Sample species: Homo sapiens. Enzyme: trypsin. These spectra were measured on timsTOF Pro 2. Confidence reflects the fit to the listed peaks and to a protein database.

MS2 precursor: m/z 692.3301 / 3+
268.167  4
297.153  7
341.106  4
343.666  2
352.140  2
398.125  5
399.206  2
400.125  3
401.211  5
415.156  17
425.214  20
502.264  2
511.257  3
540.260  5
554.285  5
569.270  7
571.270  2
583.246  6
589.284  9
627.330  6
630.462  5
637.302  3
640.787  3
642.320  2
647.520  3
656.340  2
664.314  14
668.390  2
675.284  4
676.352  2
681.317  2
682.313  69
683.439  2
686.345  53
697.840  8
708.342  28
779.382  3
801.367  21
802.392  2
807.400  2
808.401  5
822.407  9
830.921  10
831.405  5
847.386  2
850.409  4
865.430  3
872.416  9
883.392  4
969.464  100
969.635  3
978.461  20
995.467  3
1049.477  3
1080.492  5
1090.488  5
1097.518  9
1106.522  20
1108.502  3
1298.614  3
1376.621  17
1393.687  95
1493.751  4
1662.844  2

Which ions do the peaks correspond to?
[(268.167, "internal PAV"), (297.153, "internal PAQ"), (398.125, "b5-NH3"), (401.211, "y3"), (415.156, "b5"), (425.214, "internal PAQQ"), (502.264, "y4"), (540.260, "y10-H2O 2+"), (583.246, "b7"), (589.284, "y5"), (664.314, "b8-H2O"), (682.313, "b8"), (686.345, "y6"), (779.382, "b9"), (801.367, "y7"), (822.407, "y16-NH3 2+"), (830.921, "y16 2+"), (850.409, "b10"), (872.416, "y8"), (969.464, "y9"), (978.461, "b11"), (1080.492, "y10-NH3"), (1097.518, "y10"), (1106.522, "b12"), (1376.621, "y13-NH3"), (1393.687, "y13")]

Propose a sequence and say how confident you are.
GGQGDPAVPAQQPADPSTPER [0.99]

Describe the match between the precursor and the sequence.
The theoretical m/z is 692.3311, which gives an error of -1.5 ppm.